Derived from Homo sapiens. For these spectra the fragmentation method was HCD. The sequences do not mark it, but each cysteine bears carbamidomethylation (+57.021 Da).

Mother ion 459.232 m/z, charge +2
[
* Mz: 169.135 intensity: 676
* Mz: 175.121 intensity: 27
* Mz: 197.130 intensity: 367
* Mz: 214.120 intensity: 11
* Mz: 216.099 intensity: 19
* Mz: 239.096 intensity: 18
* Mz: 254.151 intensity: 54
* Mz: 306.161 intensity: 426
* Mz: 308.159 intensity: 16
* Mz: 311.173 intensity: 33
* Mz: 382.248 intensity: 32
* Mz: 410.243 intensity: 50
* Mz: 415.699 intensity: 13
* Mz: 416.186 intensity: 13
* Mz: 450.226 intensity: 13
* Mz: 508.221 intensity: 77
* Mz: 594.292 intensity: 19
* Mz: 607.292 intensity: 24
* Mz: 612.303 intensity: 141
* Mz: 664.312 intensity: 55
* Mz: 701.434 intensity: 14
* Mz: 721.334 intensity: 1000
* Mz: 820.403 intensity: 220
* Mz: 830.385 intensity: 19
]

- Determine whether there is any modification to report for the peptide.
  No modifications to list.

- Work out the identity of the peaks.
  m/z 175.121: y(1) +R
m/z 306.161: y(2) +M
m/z 508.221: y(4) +SD
m/z 607.292: y(5) +V
m/z 664.312: y(6) +G
m/z 721.334: y(7) +G
m/z 820.403: y(8) +V
m/z 197.130: b(2) +PV
m/z 254.151: b(3) +G
m/z 311.173: b(4) +G
m/z 410.243: b(5) +V
m/z 612.303: b(7) +SD
m/z 594.292: b(7)-H2O
m/z 169.135: a(2)
m/z 382.248: a(5)
m/z 450.226: prec-H2O(2+)
m/z 214.120: internal-VGG

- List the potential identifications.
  {"PVGGVSDMR": "high, 99%"}

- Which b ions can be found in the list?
  b2, b3, b4, b5 and b7.